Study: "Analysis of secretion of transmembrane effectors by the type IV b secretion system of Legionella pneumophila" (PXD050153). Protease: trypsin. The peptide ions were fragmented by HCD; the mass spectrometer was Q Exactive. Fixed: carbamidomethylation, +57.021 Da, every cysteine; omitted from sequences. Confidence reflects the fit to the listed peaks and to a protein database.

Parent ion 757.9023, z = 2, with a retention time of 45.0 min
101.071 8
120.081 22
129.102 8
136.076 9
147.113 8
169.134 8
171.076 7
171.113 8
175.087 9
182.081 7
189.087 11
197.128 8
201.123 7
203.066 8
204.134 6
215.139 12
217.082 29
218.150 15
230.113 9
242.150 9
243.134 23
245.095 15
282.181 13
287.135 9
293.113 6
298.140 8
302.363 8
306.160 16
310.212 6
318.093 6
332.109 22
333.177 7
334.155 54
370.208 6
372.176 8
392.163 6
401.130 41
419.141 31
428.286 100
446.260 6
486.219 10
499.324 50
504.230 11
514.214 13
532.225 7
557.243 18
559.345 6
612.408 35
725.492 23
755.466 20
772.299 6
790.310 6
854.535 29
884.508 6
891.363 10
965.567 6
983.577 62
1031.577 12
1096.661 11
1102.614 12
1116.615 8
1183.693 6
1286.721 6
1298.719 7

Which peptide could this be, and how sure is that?
TDDSIEEIIAPLAK
P(correct): 99%

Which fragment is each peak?
147.113 y1; 218.150 y2; 428.286 y4; 499.324 y5; 612.408 y6; 725.492 y7; 854.535 y8; 983.577 y9; 1096.661 y10; 1183.693 y11; 1298.719 y12; 217.082 b2; 332.109 b3; 419.141 b4; 532.225 b5; 790.310 b7; 129.102 y1-H2O; 201.123 y2-NH3; 965.567 y9-H2O; 401.130 b4-H2O; 514.214 b5-H2O; 772.299 b7-H2O; 189.087 a2; 504.230 a5; 203.066 DS internal; 215.139 IE-CO internal; 243.134 IE internal; 282.181 IAP internal; 318.093 DDS internal; 372.176 IEE internal

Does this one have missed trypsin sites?
No missed sites.